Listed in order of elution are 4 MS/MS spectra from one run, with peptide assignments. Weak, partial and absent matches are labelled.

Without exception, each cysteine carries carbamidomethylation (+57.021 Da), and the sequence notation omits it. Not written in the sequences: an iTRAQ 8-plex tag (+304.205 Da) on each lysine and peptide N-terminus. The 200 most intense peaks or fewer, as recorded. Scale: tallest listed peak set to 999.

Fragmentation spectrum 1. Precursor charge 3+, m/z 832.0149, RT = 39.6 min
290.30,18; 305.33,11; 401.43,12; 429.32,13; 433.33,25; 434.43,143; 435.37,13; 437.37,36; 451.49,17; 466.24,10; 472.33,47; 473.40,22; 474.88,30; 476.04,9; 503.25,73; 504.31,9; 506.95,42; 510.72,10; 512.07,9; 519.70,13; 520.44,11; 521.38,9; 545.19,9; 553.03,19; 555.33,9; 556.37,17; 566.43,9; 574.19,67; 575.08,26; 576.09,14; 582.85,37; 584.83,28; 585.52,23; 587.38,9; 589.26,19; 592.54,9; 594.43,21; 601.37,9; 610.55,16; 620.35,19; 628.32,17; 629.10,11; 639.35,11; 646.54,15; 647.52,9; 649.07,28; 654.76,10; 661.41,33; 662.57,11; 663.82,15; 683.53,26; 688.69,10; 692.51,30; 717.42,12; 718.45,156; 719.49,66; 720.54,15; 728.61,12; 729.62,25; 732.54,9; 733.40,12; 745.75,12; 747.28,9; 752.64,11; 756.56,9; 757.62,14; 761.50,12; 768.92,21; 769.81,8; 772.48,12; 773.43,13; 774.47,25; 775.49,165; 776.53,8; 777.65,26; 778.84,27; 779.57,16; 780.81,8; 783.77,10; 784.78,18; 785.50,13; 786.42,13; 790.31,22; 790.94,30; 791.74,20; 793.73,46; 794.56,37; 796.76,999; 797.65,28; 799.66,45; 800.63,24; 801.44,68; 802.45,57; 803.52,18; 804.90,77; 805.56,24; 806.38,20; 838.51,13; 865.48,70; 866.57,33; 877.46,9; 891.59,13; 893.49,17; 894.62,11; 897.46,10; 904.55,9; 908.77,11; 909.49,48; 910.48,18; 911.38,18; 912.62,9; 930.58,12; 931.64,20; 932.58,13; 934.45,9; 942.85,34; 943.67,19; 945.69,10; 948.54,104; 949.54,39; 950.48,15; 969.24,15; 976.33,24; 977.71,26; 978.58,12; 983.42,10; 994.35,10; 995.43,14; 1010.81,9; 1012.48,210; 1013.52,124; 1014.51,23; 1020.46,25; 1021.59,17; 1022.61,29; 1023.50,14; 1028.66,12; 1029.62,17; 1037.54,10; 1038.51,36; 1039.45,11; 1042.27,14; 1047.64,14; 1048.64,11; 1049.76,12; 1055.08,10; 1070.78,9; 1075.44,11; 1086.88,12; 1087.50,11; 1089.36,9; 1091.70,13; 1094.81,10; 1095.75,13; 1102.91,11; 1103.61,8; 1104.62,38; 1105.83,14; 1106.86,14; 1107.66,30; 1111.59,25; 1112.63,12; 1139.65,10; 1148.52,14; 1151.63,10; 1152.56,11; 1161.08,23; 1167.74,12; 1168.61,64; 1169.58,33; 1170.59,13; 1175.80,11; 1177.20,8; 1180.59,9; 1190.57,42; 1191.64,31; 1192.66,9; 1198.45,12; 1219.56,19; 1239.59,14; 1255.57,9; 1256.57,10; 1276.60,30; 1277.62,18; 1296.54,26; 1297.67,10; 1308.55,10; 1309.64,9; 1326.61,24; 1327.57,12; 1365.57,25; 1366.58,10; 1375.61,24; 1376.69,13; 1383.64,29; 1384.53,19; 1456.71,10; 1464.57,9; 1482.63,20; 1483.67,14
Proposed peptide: ECP[Oxidation]SDECGAGVFM[Oxidation]GSHFDR (likely, 70%)
Annotation: 434.43 -> b(1), 435.37 -> b(1) iso1, 437.37 -> y(3), 584.83 -> y(10)^2, 594.43 -> b(2), 649.07 -> y(12)^2, 661.41 -> y(5), 662.57 -> y(5) iso1, 692.51 -> b(10)^2, 718.45 -> y(6), 719.49 -> y(6) iso1, 865.48 -> y(7), 866.57 -> y(7) iso1, 909.49 -> b(5), 910.48 -> b(5) iso1, 1012.48 -> y(8), 1013.52 -> y(8) iso1, 1038.51 -> b(6), 1039.45 -> b(6) iso1, 1111.59 -> y(9), 1112.63 -> y(9) iso1, 1168.61 -> y(10), 1169.58 -> y(10) iso1, 1326.61 -> b(9), 1327.57 -> b(9) iso1, 1383.64 -> b(10), 1384.53 -> b(10) iso1, 1482.63 -> b(11), 1483.67 -> b(11) iso1

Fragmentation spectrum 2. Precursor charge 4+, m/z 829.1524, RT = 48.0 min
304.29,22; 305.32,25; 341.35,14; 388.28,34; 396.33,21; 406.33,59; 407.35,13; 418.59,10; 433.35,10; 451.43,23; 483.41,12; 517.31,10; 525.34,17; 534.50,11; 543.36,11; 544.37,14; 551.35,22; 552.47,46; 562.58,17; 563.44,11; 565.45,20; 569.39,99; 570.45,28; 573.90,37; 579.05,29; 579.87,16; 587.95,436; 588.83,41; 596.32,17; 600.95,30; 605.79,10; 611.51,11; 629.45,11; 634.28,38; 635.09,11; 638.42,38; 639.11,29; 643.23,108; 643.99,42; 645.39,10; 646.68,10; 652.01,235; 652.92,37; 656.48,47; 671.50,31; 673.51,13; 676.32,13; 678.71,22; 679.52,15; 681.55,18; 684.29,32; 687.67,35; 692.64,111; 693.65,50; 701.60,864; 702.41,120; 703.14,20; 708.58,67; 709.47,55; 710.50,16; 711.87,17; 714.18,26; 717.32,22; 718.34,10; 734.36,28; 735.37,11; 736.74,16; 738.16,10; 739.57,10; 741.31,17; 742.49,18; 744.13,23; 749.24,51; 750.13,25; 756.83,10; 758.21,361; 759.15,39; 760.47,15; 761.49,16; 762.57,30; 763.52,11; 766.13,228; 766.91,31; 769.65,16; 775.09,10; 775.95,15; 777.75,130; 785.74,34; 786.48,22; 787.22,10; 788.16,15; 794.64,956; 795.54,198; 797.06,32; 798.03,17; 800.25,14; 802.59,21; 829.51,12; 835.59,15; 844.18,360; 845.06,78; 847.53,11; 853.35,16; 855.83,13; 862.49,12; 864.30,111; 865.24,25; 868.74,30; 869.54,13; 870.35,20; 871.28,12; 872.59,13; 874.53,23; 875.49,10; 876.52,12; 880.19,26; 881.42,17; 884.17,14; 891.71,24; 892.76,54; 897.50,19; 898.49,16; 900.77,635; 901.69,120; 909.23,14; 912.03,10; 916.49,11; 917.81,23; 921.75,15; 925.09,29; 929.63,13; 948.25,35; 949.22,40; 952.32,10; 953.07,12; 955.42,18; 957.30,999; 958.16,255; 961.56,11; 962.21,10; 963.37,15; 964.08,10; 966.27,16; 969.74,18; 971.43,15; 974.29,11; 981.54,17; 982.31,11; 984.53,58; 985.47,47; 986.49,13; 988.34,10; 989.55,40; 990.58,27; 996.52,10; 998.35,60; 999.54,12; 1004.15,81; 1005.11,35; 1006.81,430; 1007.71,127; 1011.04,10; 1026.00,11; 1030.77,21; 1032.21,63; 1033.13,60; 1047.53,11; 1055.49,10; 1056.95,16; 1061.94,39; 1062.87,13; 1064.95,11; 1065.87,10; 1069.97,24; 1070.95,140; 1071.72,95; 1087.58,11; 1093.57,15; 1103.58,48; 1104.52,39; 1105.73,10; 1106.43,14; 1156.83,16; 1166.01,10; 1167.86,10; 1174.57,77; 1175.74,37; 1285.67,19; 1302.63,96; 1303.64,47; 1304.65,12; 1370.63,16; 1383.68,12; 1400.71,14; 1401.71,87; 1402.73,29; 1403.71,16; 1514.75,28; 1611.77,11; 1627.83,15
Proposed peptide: TYSW[Dioxidation]DNAQVILVGNKCDM[Oxidation]EEER (very likely, 90%)
Monoisotopic mass: 3312.5852 Da | Error: -1.4 ppm | Backbone bonds with an ion: 15 of 21
Annotation: 304.29 -> y(2), 406.33 -> b(1), 407.35 -> b(1) iso1, 551.35 -> b(2)-H2O, 569.39 -> b(2), 570.45 -> b(2) iso1, 587.95 -> b(7)^2, 652.01 -> b(8)^2, 656.48 -> b(3), 701.60 -> b(9)^2, 758.21 -> b(10)^2, 766.13 -> y(9)^2, 794.64 -> y(10)^2, 844.18 -> y(11)^2, 864.30 -> b(12)^2, 874.53 -> b(4), 875.49 -> b(4) iso1, 900.77 -> y(12)^2, 957.30 -> y(13)^2, 984.53 -> y(7), 989.55 -> b(5), 990.58 -> b(5) iso1, 1006.81 -> y(14)^2, 1070.95 -> y(15)^2, 1103.58 -> b(6), 1104.52 -> b(6) iso1, 1174.57 -> b(7), 1175.74 -> b(7) iso1, 1302.63 -> b(8), 1303.64 -> b(8) iso1, 1401.71 -> b(9), 1402.73 -> b(9) iso1, 1514.75 -> b(10)

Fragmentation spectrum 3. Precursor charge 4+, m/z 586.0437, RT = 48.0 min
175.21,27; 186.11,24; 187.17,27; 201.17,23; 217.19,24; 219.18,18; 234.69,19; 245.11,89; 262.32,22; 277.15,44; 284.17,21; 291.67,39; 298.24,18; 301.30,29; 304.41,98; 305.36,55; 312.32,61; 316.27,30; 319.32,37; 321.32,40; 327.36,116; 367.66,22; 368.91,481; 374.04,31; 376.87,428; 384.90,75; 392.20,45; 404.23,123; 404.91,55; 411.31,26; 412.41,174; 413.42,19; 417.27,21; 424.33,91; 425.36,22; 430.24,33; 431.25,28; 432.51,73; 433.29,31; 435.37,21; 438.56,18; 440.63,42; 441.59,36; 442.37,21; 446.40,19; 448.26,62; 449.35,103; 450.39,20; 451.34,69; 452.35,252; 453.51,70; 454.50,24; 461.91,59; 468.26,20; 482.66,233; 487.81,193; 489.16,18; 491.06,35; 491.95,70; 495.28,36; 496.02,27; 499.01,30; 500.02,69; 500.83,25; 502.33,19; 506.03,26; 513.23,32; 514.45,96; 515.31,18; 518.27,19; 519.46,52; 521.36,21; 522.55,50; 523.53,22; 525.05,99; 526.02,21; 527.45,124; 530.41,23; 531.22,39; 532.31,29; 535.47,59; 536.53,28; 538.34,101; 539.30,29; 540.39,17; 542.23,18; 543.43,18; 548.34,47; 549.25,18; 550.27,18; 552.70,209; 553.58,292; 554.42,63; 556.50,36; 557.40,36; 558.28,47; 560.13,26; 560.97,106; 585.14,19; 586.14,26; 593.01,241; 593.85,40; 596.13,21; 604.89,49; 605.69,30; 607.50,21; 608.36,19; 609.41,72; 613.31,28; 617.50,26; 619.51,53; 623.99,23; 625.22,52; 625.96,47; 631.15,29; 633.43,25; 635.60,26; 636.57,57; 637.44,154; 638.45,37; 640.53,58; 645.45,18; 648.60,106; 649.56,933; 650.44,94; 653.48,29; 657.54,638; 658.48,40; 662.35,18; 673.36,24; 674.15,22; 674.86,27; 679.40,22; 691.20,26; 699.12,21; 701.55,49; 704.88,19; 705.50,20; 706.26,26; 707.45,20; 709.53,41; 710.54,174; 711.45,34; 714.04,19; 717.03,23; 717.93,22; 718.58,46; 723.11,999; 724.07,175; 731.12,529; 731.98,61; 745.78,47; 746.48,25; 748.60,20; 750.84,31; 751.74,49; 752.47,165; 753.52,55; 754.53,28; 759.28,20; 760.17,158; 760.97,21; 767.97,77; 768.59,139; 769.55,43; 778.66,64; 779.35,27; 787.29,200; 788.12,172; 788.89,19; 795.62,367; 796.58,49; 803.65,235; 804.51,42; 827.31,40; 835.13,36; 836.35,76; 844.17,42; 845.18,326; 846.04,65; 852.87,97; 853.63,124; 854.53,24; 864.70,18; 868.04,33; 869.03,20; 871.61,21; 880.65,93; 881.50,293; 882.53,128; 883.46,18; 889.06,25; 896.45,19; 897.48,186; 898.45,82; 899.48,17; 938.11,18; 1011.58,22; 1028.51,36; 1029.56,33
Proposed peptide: FNADEFEDM[Dioxidation]VAEKR (very likely, 90%)
Monoisotopic mass: 2340.1517 Da | Error: -2.6 ppm | Backbone bonds with an ion: 8 of 13
Annotation: 175.21 -> y(1), 304.41 -> y(2)^2, 368.91 -> y(3)^2, 376.87 -> b(4)^2, 424.33 -> a(1), 452.35 -> b(1), 453.51 -> b(1) iso1, 487.81 -> y(9)^3, 538.34 -> a(2), 593.01 -> y(7)^2 or y(12)^3, 607.50 -> y(2), 637.44 -> b(3), 638.45 -> b(3) iso1, 657.54 -> y(8)^2, 731.12 -> y(9)^2, 752.47 -> b(4), 753.52 -> b(4) iso1, 795.62 -> y(10)^2, 803.65 -> b(11)^2, 852.87 -> y(11)^2, 881.50 -> b(5), 882.53 -> b(5) iso1, 1028.51 -> b(6)

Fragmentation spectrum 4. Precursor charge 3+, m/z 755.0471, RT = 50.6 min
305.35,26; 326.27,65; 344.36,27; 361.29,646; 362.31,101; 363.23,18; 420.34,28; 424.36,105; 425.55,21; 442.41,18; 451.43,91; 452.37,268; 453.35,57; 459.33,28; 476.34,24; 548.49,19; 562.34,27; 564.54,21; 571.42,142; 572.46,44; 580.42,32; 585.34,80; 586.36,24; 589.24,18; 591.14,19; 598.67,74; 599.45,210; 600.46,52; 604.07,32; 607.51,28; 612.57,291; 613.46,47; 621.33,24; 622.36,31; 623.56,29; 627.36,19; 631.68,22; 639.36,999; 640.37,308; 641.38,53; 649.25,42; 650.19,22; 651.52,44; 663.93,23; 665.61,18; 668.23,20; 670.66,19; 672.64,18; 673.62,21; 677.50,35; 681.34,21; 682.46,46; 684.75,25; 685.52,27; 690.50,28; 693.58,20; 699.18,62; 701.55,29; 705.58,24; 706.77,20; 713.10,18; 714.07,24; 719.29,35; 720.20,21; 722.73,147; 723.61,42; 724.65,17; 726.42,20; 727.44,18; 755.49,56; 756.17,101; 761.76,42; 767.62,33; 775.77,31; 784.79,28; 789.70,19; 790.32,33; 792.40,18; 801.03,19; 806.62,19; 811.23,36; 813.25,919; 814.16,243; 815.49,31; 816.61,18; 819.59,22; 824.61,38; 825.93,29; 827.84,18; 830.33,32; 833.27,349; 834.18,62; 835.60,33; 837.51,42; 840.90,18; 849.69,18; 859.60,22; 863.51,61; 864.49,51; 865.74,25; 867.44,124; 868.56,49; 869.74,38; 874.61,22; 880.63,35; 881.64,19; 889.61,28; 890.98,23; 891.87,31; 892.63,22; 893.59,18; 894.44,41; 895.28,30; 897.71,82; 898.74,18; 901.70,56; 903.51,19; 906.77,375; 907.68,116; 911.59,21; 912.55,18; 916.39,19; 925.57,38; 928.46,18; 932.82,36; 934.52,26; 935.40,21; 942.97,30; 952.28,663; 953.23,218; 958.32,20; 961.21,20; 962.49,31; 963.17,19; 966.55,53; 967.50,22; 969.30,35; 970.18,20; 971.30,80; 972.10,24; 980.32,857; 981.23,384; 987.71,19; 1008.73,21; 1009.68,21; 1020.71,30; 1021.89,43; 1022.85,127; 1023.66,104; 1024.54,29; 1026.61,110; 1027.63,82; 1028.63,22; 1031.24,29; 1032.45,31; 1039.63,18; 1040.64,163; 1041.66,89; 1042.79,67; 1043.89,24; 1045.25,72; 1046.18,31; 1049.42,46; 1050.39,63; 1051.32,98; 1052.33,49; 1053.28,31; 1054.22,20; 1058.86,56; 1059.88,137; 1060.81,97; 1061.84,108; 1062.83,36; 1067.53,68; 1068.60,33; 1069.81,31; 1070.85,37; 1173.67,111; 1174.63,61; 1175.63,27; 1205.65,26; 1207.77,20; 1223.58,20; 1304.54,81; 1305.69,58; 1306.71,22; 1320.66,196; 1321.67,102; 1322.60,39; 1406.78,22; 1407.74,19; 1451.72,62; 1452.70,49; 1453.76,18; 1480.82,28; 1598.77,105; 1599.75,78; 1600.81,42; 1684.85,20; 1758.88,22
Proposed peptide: FFPASADRTVIDYN[Deamidated]GER (near certain, 99%)
Monoisotopic mass: 2262.1224 Da | Error: -1.3 ppm | Backbone bonds with an ion: 12 of 16
Annotation: 361.29 -> y(3), 362.31 -> y(3) iso1, 424.36 -> a(1), 452.37 -> b(1), 453.35 -> b(1) iso1, 476.34 -> y(4), 571.42 -> a(2), 599.45 -> b(2), 600.46 -> b(2) iso1, 612.57 -> y(10)^2, 621.33 -> y(5)-H2O, 622.36 -> y(5)-NH3, 639.36 -> y(5), 640.37 -> y(5) iso1, 767.62 -> b(4), 813.25 -> b(12)^2, 833.27 -> y(15)^2, 867.44 -> y(7), 868.56 -> y(7) iso1, 906.77 -> y(16)^2, 925.57 -> b(6), 952.28 -> b(14)^2, 966.55 -> y(8), 967.50 -> y(8) iso1, 980.32 -> b(15)^2, 1040.64 -> b(7), 1041.66 -> b(7) iso1, 1067.53 -> y(9), 1068.60 -> y(9) iso1, 1320.66 -> y(11)-H2O, 1321.67 -> y(11)-H2O iso1

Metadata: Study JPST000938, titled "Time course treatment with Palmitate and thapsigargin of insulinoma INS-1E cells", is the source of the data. The sample was taken from Rattus rattus. Conditions of this sample: material: INS-1E insulinoma cells; strain: INS-1E. Peptides were generated by digestion with trypsin. Fragment spectra were generated by CID and measured on LTQ Orbitrap Velos. Fragments were measured at unit resolution, so match them within 0.5 m/z.